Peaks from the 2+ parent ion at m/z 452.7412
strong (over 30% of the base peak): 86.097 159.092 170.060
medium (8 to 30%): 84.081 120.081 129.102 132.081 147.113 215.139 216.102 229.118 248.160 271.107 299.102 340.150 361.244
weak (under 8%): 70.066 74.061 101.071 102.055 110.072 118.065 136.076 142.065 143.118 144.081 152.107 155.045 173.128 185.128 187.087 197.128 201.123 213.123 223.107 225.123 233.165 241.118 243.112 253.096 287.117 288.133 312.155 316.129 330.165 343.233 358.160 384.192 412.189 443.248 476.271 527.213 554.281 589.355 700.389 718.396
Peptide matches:
1. WEIDLTK: 99%
Modified residues: none; Formula: C42H65N9O13; Monoisotopic mass: 903.4702 Da; Backbone bonds with an ion: 6 of 6; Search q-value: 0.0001; Organism: Saccharomyces cerevisiae; Order not shown by the fragments: none
Explained peaks: y1 = 147.11 | y2 = 248.16 | y3 = 361.24 | y4 = 476.27 | y5 = 589.36 | y6 = 718.40 | b2 = 316.13 | y1-H2O = 129.10 | y3-H2O = 343.23 | y6-H2O = 700.39 | a2 = 288.13 | internal-DLT-H2O = 312.16 | internal-DLT = 330.17 | internal-EID-H2O = 340.15 | internal-EID = 358.16 | internal-IDLT = 443.25 | imm. T = 74.06 | imm. K-NH3 = 84.08 | imm. L/I = 86.10 | imm. E = 102.06 | imm. W = 159.09

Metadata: Species sampled: Saccharomyces cerevisiae. Baker's yeast strains (wild type, RPN4 deletion, and reduced-proteasome PRE1 promoter mutant) were exposed briefly to ethanol. The proteomes were compared to see how the ubiquitin-proteasome system and Rpn4 shape the ethanol stress response. Sample details: medium: YPD. The sample was digested using trypsin. Instrument: Q Exactive HF.